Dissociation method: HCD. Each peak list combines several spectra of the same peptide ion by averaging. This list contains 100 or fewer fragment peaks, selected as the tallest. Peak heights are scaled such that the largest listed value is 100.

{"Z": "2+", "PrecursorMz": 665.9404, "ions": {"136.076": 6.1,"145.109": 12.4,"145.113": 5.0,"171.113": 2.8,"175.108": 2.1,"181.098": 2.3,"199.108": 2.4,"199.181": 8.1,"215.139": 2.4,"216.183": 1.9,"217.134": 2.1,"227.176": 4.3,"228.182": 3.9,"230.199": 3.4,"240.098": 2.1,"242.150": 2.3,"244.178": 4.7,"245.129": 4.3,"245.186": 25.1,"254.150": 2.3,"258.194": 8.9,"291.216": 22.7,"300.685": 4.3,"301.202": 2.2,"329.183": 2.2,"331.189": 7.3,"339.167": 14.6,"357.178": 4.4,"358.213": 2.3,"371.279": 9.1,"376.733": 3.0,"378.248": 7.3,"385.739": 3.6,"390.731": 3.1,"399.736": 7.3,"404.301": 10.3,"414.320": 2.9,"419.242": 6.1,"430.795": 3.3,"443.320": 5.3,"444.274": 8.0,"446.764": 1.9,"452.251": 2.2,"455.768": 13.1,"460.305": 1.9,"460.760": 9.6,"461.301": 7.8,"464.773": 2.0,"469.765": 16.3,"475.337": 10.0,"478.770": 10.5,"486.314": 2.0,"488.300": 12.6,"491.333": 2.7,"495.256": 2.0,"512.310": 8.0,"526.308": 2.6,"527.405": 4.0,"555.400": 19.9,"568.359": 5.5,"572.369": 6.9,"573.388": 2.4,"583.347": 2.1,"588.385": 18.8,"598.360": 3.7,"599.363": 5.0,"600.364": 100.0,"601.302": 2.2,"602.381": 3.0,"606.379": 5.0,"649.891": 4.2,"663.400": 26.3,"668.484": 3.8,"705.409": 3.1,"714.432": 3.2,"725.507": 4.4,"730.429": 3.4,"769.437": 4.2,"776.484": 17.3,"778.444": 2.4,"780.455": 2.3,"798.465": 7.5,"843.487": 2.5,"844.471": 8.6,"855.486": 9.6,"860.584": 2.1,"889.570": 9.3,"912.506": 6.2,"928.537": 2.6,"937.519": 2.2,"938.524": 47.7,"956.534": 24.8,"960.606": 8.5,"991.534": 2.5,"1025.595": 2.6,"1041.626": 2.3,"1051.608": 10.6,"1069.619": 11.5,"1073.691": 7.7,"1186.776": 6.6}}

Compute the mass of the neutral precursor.
Neutral mass: 1329.866 Da; formula: (m/z − 1.00728) × 2.

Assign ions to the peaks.
y1 +K(itraq4) (291.216), y2 +L (404.301), y3 +A (475.337), y4 +M (606.379), y5 +G (663.400), y6 +I (776.484), y7 +L (889.570), y8 +A (960.606), y9 +L (1073.691), b1 +(itraq4)-L (258.194), b2 +L (371.279), b4 +AL (555.400), b5 +I (668.484), b6 +G (725.507), a1 (230.199), a3 (414.320), a4 (527.405), whole tag (145.109)

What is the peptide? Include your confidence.
1. (itraq4)-LLALIGMALK(itraq4) - 0.99

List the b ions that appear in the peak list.
b1, b2, b4, b5 and b6.